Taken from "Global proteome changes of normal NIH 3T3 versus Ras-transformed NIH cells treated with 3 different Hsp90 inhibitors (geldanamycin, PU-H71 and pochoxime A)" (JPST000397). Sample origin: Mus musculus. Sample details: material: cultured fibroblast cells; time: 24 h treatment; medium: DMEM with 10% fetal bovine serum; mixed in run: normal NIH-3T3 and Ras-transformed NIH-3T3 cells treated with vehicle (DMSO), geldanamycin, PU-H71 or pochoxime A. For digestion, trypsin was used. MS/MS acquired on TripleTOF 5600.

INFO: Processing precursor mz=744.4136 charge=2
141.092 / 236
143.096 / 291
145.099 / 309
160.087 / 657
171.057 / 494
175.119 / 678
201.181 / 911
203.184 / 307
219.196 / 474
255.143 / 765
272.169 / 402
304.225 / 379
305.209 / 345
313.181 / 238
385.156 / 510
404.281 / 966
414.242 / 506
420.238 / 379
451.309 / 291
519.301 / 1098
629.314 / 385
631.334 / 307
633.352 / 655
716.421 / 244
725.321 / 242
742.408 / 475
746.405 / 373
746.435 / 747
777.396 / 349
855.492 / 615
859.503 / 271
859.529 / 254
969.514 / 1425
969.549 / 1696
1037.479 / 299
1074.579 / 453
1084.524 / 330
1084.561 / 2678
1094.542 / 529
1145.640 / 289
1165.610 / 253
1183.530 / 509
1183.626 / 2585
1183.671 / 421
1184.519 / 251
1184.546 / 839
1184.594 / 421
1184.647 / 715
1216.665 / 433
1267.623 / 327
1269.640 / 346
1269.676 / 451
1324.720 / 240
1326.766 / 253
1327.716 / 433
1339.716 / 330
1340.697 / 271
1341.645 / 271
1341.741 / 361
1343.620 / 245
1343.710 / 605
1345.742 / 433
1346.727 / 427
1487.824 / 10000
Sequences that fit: {"[iTRAQ8plex]-VDNLPEELVR": "98%"}
Formula: C58[13C]7H110N17[15N]O21
Theoretical neutral mass: 1486.8298 Da
Precursor error: -11.5 ppm
Intensity explained: 15%
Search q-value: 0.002
Protein: Synaptotagmin-like protein 2 (Sytl2, Q99N50)
Position in protein: 525-534
Taxon: Mus musculus
Observed mass: 1486.813 Da
Matched peaks: 1084.56 is y9, 404.28 is b1, 746.44 is b4, 175.12 is y1, 633.35 is b3, 855.49 is y7, 742.41 is y6